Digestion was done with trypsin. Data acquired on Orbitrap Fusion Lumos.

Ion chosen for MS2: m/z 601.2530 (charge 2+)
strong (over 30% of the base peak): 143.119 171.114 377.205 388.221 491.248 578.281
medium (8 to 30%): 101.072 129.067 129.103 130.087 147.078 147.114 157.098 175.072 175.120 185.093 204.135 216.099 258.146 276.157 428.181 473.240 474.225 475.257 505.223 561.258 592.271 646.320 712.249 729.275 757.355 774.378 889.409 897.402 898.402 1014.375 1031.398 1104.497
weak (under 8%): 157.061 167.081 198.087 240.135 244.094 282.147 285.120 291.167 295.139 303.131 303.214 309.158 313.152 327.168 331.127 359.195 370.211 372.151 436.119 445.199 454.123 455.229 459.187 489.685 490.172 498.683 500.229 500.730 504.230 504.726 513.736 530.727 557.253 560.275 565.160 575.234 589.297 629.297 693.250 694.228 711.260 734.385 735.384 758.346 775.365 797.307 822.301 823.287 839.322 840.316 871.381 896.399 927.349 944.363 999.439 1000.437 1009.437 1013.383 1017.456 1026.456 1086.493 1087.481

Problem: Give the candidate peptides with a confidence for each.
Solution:
#1 GLSSQC[Trioxidation]SNTEK	90%

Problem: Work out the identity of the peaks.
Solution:
143.119 a2
491.248 y4
171.114 b2
377.205 y3
578.281 y5
101.072 imm(Q)
258.146 b3
276.157 y2
729.275 y6
147.114 y1
129.103 y1-H2O
175.072 int(SS)
216.099 int(SQ)
712.249 y6-NH3
147.078 int(SS-CO)
473.240 b5
474.225 y4-NH3
130.087 y1-NH3
1031.398 y9
1014.375 y9-NH3
561.258 y5-NH3
711.260 b7
303.131 int(SSQ)
327.168 b4-H2O
839.322 y7-H2O
157.061 int(SS-H2O)
285.120 int(SSQ-H2O)
240.135 b3-H2O
1013.383 y9-H2O
944.363 y8
359.195 y3-H2O
455.229 b5-H2O
454.123 int(SSQC[Trioxidation])
560.275 y5-H2O
693.250 b7-H2O
198.087 int(SQ-H2O)

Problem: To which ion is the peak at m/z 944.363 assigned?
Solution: The signal at m/z 944.363 corresponds to y8, namely the last 8 residues (SQCSNTEK), charge 1+.

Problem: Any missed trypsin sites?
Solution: None.

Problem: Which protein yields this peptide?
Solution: Semenogelin-2 (SEMG2, Q02383), residues 154 to 164.